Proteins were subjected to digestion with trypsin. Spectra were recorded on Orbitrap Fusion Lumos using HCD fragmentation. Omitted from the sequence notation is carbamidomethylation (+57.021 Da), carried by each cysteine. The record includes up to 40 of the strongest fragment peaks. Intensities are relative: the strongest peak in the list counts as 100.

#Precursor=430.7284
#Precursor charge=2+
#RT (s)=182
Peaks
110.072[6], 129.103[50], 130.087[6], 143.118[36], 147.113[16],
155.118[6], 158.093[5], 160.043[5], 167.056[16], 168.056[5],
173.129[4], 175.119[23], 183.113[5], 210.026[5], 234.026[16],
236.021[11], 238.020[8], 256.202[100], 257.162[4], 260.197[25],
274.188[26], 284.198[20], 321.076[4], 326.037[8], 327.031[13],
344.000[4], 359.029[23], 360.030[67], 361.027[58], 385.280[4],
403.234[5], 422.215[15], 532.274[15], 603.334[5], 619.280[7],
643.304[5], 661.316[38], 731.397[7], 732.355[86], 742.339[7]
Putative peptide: KAEEEVR (confidence 0.99)
Modified residues: none; Chemical formula: C35H61N11O14; Calculated monoisotopic mass: 859.4399 Da; Precursor mass error: +2.7 ppm; Share of listed intensity explained: 29%; Cleavages seen: 6 of 6; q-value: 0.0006; Measured neutral mass: 859.442 Da; Order taken from the database: none
Matched peaks:
158.093 y1-17
175.119 y1
183.113 b2-17
257.162 y2-17
274.188 y2
403.234 y3
422.215 precursor-17^2+
532.274 y4
643.304 y5-18
661.316 y5
732.355 y6